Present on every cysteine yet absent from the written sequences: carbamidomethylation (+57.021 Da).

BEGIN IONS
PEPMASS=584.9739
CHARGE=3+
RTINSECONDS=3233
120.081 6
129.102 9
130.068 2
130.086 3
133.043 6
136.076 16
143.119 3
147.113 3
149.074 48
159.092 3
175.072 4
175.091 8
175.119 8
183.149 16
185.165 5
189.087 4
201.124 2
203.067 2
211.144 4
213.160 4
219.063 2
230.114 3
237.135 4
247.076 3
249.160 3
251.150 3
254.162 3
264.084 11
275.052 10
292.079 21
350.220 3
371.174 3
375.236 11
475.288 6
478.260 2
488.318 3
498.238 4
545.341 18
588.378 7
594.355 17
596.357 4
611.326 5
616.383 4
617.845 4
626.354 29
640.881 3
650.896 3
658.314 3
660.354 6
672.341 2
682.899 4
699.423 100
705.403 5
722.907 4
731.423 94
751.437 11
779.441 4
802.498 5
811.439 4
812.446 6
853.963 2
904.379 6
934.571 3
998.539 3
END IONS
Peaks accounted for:
y1 175.119
y6 660.354
y9 998.539
y11^2 626.354
y12^2 682.899
y13^2 731.423
y14^2 811.439
b2 292.079
y11-CH4SO^2 594.355
y11-NH3^2 617.845
y12-CH4SO^2 650.896
y13-CH4SO^2 699.423
y13-NH3^2 722.907
y14-CH4SO^2 779.441
a2 264.084
int CPI 371.174
immonium C(cam) 133.043
Top candidate: MCPIPRPLQPLAM[Oxidation]GR [firm]
Mods: oxidation on M13; Elemental formula: C75H129N23O19S3; Monoisotopic mass: 1751.8997 Da; Mass error: +0.1 ppm; Source protein: Beta-2-glycoprotein 1 (LOC127354283, A0A8C4HII0); Protein positions: 86-100; Neutral mass: 1751.900 Da; Order taken from the database: P5-R6, P7-Q9, P10-G14

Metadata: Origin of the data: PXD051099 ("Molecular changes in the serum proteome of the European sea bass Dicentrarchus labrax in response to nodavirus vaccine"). The sample under study is from Dicentrarchus labrax. Recorded for this sample: material: blood serum. The protease here was trypsin. Spectrometer: Orbitrap Exploris 480.